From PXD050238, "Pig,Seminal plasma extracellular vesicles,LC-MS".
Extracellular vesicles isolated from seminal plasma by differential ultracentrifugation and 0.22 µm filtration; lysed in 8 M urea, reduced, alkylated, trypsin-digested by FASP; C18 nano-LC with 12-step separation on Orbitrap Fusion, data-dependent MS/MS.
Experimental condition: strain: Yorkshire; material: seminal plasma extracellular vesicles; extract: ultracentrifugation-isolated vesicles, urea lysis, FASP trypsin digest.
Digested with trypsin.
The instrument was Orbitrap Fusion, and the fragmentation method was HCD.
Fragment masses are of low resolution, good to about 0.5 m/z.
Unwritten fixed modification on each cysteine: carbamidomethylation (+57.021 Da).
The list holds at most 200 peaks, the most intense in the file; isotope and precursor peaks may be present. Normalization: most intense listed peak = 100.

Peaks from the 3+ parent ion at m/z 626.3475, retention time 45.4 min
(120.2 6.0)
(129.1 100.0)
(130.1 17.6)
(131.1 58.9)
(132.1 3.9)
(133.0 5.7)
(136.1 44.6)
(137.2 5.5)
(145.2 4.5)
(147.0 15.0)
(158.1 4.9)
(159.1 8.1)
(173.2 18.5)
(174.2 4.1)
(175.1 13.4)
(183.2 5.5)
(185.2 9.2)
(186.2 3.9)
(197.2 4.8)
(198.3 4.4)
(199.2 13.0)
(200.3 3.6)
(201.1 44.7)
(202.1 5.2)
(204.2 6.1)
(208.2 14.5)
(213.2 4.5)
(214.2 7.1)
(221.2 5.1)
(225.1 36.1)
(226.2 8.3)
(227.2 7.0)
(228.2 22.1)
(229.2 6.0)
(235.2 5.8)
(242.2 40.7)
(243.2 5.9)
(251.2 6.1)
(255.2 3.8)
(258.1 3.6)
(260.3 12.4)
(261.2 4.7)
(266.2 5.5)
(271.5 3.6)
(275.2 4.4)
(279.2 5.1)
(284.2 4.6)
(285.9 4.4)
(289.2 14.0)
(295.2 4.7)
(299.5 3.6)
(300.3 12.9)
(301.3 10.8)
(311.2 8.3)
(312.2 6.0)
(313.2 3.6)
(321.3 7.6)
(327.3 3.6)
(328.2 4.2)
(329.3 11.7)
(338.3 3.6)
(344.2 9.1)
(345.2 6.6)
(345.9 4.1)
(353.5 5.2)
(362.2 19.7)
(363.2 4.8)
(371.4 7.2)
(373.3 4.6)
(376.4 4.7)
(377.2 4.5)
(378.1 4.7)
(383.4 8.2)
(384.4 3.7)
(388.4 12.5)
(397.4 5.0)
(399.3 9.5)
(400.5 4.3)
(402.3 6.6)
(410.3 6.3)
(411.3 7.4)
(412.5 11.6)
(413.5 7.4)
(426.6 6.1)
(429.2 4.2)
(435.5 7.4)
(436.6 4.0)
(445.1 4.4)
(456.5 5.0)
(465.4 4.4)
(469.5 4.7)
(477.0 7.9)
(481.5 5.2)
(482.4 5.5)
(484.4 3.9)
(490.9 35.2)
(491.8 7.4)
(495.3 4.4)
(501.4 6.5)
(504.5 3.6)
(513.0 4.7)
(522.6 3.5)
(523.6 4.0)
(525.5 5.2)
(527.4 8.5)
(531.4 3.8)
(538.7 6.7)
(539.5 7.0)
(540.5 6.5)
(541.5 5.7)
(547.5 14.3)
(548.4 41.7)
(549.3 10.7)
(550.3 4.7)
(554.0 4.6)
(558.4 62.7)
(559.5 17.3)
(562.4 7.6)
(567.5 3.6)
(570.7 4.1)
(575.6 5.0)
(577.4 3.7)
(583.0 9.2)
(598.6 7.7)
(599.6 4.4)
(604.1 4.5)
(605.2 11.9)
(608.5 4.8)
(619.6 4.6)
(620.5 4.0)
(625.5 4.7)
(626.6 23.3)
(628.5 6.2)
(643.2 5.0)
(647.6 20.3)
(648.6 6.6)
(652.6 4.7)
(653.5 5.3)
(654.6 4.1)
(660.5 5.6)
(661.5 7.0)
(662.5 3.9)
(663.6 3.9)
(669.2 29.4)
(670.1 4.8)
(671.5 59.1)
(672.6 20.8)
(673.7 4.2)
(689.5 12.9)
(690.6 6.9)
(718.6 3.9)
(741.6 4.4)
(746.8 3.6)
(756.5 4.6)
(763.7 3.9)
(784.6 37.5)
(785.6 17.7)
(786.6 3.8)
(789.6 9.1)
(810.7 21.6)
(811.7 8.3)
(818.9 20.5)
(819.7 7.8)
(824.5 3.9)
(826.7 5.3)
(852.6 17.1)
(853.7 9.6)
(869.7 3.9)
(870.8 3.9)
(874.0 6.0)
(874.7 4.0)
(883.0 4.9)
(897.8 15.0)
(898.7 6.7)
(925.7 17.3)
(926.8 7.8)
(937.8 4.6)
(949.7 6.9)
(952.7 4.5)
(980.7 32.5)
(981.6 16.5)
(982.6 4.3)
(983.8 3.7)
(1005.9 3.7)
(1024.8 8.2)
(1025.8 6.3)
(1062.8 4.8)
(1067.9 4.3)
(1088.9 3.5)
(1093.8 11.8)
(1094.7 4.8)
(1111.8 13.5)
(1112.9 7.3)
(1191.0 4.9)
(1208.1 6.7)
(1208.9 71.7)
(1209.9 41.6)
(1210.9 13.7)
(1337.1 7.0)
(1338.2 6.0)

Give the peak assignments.
* 136.1 = immonium Y
* 147.0 = y1
* 242.2 = b2
* 260.3 = y2
* 311.2 = b3-H2O
* 329.3 = b3
* 388.4 = y3
* 547.5 = y9-H2O++
* 548.4 = y4
* 549.3 = y4 M+1
* 605.2 = y10++
* 647.6 = y5
* 648.6 = y5 M+1
* 669.2 = y11++
* 810.7 = y6
* 811.7 = y6 M+1
* 818.9 = y14++
* 925.7 = y7
* 926.8 = y7 M+1
* 952.7 = b9
* 1024.8 = y8
* 1025.8 = y8 M+1
* 1111.8 = y9
* 1112.9 = y9 M+1
* 1208.9 = y10
* 1209.9 = y10 M+1

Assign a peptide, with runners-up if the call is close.
LQSLVKPSVDYVCQLK (confident)